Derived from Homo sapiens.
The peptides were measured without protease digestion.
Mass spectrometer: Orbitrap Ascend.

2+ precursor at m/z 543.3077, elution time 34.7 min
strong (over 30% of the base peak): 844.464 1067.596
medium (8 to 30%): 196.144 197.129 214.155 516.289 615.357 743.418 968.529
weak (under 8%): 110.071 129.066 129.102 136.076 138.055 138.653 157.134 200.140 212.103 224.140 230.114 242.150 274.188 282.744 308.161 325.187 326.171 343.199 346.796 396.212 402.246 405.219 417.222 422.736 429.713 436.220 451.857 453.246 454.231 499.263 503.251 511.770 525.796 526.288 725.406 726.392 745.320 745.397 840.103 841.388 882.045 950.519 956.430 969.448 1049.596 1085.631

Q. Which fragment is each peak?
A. 274.188 y2 +RV, 402.246 y3 +Q, 516.289 y4 +N, 615.357 y5 +V, 743.418 y6 +Q, 844.464 y7 +T, 422.736 y7^2+, 242.150 b2 +QI, 343.199 b3 +T, 968.529 b8, 499.263 y4-17, 726.392 y6-17, 224.140 b2-18, 325.187 b3-18, 326.171 b3-17, 453.246 b4-18, 454.231 b4-17, 950.519 b8-18, 214.155 a2, 212.103 internal TQ-18, 230.114 internal TQ

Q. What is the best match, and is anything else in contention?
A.
1. QITQVNQRV (0.99)

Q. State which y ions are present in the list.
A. y2, y3, y4, y5, y6 and y7.

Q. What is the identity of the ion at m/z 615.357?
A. Ion y5 is the peak at m/z 615.357: the last 5 residues (VNQRV), charge 1+.

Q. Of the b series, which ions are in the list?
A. b2, b3 and b8.